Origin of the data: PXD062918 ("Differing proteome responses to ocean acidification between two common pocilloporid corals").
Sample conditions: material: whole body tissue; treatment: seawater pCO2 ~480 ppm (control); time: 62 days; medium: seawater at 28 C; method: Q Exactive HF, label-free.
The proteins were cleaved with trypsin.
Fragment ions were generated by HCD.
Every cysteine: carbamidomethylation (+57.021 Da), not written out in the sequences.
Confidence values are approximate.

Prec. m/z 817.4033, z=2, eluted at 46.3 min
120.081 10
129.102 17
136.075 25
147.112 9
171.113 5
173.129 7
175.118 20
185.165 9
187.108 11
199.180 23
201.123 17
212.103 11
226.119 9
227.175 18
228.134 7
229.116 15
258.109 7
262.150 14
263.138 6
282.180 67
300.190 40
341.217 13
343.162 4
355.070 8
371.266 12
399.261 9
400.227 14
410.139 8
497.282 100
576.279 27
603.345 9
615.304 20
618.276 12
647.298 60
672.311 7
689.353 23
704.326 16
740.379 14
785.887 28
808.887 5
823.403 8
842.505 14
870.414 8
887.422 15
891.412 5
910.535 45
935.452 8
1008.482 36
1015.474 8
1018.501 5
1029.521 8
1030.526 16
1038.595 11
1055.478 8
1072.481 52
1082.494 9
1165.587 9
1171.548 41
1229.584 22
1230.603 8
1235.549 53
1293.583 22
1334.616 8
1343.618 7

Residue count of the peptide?
Residues: 14.

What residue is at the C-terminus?
Arginine, symbol R.

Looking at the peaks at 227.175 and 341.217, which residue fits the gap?
The interval measures 114.042 and matches asparagine (N), residue mass 114.043.

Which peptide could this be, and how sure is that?
LINPNM(+15.99)M(+15.99)VLGQESR (prob. 0.99)

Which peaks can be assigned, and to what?
* 175.118 = y1
* 199.180 = a2
* 227.175 = b2
* 262.150 = y2
* 341.217 = b3
* 576.279 = y5
* 647.298 = y11++
* 689.353 = y6
* 704.326 = y12++
* 808.887 = precursor-NH3++
* 935.452 = y8
* 1018.501 = y9-CH4SO
* 1082.494 = y9
* 1229.584 = y11-CH4SO
* 1293.583 = y11

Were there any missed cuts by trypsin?
It has none.

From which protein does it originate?
26S proteasome non-ATPase regulatory subunit 14 (Psmd14, A0A2B4RCK2), residues 49 to 62.